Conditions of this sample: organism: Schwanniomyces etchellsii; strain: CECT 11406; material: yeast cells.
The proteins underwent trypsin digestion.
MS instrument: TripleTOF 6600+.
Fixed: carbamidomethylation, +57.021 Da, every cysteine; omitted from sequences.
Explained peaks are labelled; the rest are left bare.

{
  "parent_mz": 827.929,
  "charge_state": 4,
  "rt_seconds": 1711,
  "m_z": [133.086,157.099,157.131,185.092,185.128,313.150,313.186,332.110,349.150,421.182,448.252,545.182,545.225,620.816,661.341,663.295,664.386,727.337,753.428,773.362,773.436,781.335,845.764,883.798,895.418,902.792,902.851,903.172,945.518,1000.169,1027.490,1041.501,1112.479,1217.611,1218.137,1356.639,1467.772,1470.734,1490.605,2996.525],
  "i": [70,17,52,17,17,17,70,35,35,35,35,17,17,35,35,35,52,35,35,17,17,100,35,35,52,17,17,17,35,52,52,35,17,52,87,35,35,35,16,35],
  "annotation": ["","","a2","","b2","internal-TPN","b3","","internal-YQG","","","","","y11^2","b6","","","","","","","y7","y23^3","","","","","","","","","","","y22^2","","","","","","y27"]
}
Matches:
1) ALQYQGLTPNTPLKDISIDKAFIGSCTNSR [0.60]
2) other [0.40]
Measured neutral mass: 3307.687 Da